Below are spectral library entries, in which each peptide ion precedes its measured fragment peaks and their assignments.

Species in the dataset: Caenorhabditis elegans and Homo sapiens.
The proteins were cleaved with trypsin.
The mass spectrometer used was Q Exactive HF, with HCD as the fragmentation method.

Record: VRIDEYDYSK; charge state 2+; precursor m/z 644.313
99.043 4
101.107 5 imm. K
110.071 7
119.049 3
129.102 58 y1-H2O
129.112 4 imm. R
130.086 47 y1-NH3
136.066 2
136.076 94 imm. Y
147.113 59 y1
147.125 4
157.550 2
159.738 2
166.061 6
171.113 3
198.123 5
199.107 6
216.134 20 y2-H2O
220.108 5
222.358 2
222.378 3
223.107 3 internal-YS-CO
234.144 59 y2
237.134 9
239.149 18 b2-NH3
251.102 6 internal-YS
256.176 9 b2
279.096 5 internal-YD
303.655 7
375.213 2
379.195 3 y3-H2O
397.207 26 y3
480.812 2
484.286 21 b4
512.233 3 y4
613.331 14 b5
635.309 3 parent-H2O^2
675.306 4 y5
748.396 3 a6
776.394 6 b6
793.420 3
804.336 4 y6
819.442 4
891.419 100 b7
919.367 3 y7
1026.486 5 a8
1032.459 3 y8
1051.485 8
1054.478 14 b8
1113.528 6
1123.513 5 b9-H2O
1141.511 6 b9
1159.527 3
Estimated probability: 99%

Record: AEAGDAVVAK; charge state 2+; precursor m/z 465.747
70.065 27
72.081 40 imm. V
78.213 2
79.350 2
84.044 10 imm. E-H2O
84.081 19 imm. K-NH3
86.096 14
88.039 2 imm. D
90.055 2
91.093 2
98.001 2
101.071 2 internal-AG-CO
102.055 38 imm. E
110.060 3
110.071 52
110.632 2
113.547 2
113.894 2
115.086 2
120.081 23
127.086 2
128.070 3
129.066 2 internal-AG
129.102 23 y1-H2O
130.086 14 y1-NH3
133.043 2
138.055 3
143.117 2 internal-AV-CO
147.113 27 y1
155.081 30
157.420 2
164.230 2
169.134 11
171.113 2 internal-AV
171.148 2
172.599 2
173.092 100 a2
175.119 5
183.075 3 b2-H2O
187.071 3 internal-DA
197.128 4
200.139 3 y2-H2O
201.070 1
201.087 68 b2
204.134 3
218.150 15 y2
219.149 10
222.758 2
222.781 3
228.111 2
244.092 9 internal-AGD
247.146 2
249.159 2
270.182 3 internal-AVV
272.124 3 b3
273.133 8
286.139 3 internal-DAV
287.135 3
301.129 10
303.643 5
315.129 11 internal-AGDA
315.166 3
317.218 18 y3
343.161 7 internal-GDAV
355.127 3
386.205 9
396.203 2
405.208 3
411.176 3
414.197 15
416.287 6 y4
426.161 4 b5-H2O
442.227 2
485.239 3
487.322 10 y5
509.199 4
510.211 2
513.272 4
518.289 3
527.303 2
602.353 3 y6
659.376 9 y7
730.409 17 y8
Estimated probability: 99%

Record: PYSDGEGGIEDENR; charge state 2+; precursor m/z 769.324
112.051 3
121.293 4
125.844 4
129.102 16
130.086 7
136.075 100 imm. Y
136.085 2
136.088 4
147.112 9
170.092 5
175.118 9 y1
181.060 13
182.066 4
187.144 6
198.087 5
199.107 4
215.137 4
221.425 5
227.102 10
230.149 8
233.128 65 a2
233.153 2
235.144 54
251.102 4 internal-YS
261.123 17 b2
262.084 18
263.138 16
289.162 8 y2
294.147 19
294.178 6
296.145 10
299.163 3
302.101 3
303.659 15
309.118 4
326.143 4
348.155 8 b3
377.182 10
409.175 4
418.203 11 y3
463.185 8 b4
473.170 5
499.676 4
505.167 5
507.169 4
512.284 4
520.274 11
525.216 4
533.234 6 y4
541.225 4
541.358 4
543.221 4
662.271 9 y5
702.310 8
703.315 20
706.354 3
766.307 9
767.307 16
832.384 6 y7
889.399 20 y8
928.383 4
1018.438 5 y9
1075.468 21 y10
1145.496 4
1190.486 11 y11
1212.380 3
1277.522 28 y12
1440.584 13 y13
Estimated probability: 99%

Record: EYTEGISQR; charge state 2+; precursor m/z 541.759
82.622 3
84.044 29 imm. E-H2O
84.081 18
84.085 3
86.096 49 imm. L/I
87.055 11
88.039 4
101.071 10 imm. Q
102.055 24 a1
105.066 4
107.049 4
110.071 31
112.086 4 imm. R-NH3
120.081 6
129.102 25
130.049 5
130.086 11
133.043 4
136.075 49 imm. Y
141.102 3
143.117 3
147.113 16
153.065 3
157.061 6
158.091 10 y1-NH3
159.076 3 internal-EG-CO
167.081 5
168.066 3
175.118 46 y1
183.112 4 internal-IS-H2O
185.091 11
187.071 4 internal-EG
187.108 6
195.075 4
197.128 4
199.070 9
201.123 5 internal-IS
202.085 13
203.103 14 internal-TE-CO
213.087 16 internal-TE-H2O
216.097 10 internal-SQ
217.081 6
218.150 4
220.095 8
223.155 20
228.134 4
231.098 19 internal-TE
244.165 23
247.107 54
251.150 16
254.152 4
265.118 98 a2
270.108 8 internal-TEG-H2O
272.172 4
275.102 23 b2-H2O
276.102 4
288.118 10 internal-TEG
293.112 11 b2
303.177 10 y2
303.617 5
303.658 27
330.141 3
348.155 5
356.154 3
356.381 4
358.140 12
358.647 3
362.136 3
373.183 9 y3-NH3
376.149 19 b3-H2O
382.045 3
390.209 70 y3
400.264 11
413.148 4
459.183 6
474.187 3
487.181 9
503.291 15 y4
506.231 4
526.173 3
544.203 11
560.314 100 y5
619.295 9
624.355 8
671.344 9 y6-H2O
689.358 40 y6
746.373 3
790.405 56 y7
826.401 5
831.381 7
832.372 5
Estimated probability: 99%